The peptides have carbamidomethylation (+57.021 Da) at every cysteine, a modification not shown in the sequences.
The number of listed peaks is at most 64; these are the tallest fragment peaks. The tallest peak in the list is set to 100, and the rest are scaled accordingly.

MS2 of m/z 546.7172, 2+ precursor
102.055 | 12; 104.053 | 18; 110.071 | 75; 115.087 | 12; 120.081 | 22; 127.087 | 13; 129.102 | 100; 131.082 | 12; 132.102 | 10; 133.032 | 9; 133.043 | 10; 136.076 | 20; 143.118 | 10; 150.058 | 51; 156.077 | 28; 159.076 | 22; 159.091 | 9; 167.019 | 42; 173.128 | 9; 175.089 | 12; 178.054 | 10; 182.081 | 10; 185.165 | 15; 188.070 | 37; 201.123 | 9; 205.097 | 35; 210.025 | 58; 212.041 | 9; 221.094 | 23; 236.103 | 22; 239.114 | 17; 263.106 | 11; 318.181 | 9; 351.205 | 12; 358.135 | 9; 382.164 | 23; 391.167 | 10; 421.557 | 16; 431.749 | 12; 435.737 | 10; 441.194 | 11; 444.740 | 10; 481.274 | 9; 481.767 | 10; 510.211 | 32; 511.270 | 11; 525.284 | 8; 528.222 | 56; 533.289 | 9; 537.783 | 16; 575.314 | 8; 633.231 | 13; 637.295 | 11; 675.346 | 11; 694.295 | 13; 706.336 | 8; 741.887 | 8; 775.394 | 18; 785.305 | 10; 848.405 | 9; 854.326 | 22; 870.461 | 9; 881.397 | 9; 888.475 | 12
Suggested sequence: HTMASPCSAM
Est. probability: 0.99
Also possible: none
PTMs: only the fixed ones
Calculated monoisotopic mass: 1091.4198 Da
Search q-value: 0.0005
Species: Homo sapiens
Termini: one end was not made by the enzyme
Interpreted peaks:
102.055 | 12 [?]; 104.053 | 18 [M immonium]; 110.071 | 75 [H immonium]; 115.087 | 12 [?]; 120.081 | 22 [?]; 127.087 | 13 [?]; 129.102 | 100 [?]; 131.082 | 12 [?]; 132.102 | 10 [?]; 133.032 | 9 [?]; 133.043 | 10 [C(cam) immonium]; 136.076 | 20 [?]; 143.118 | 10 [?]; 150.058 | 51 [y1]; 156.077 | 28 [?]; 159.076 | 22 [?]; 159.091 | 9 [?]; 167.019 | 42 [?]; 173.128 | 9 [?]; 175.089 | 12 [?]; 178.054 | 10 [?]; 182.081 | 10 [?]; 185.165 | 15 [?]; 188.070 | 37 [?]; 201.123 | 9 [?]; 205.097 | 35 [?]; 210.025 | 58 [?]; 212.041 | 9 [?]; 221.094 | 23 [y2]; 236.103 | 22 [?]; 239.114 | 17 [b2]; 263.106 | 11 [?]; 318.181 | 9 [?]; 351.205 | 12 [?]; 358.135 | 9 [?]; 382.164 | 23 [?]; 391.167 | 10 [int(TMAS)]; 421.557 | 16 [?]; 431.749 | 12 [?]; 435.737 | 10 [?]; 441.194 | 11 [b4]; 444.740 | 10 [?]; 481.274 | 9 [?]; 481.767 | 10 [?]; 510.211 | 32 [b5-H2O]; 511.270 | 11 [?]; 525.284 | 8 [?]; 528.222 | 56 [b5]; 533.289 | 9 [?]; 537.783 | 16 [?]; 575.314 | 8 [?]; 633.231 | 13 [?]; 637.295 | 11 [?]; 675.346 | 11 [?]; 694.295 | 13 [?]; 706.336 | 8 [?]; 741.887 | 8 [?]; 775.394 | 18 [?]; 785.305 | 10 [b7]; 848.405 | 9 [?]; 854.326 | 22 [y8]; 870.461 | 9 [?]; 881.397 | 9 [?]; 888.475 | 12 [?]

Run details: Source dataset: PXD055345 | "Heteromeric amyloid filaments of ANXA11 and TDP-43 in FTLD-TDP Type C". The specimen is from Homo sapiens. Sample conditions: material: prefrontal cortex, sarkosyl-insoluble filament extract; clinical group: FTLD-TDP type C; extract: sarkosyl-insoluble, chymotrypsin digest; fraction: 2. Digestion enzyme: chymotrypsin. Fragmentation was carried out by HCD, with Q Exactive Plus as the instrument.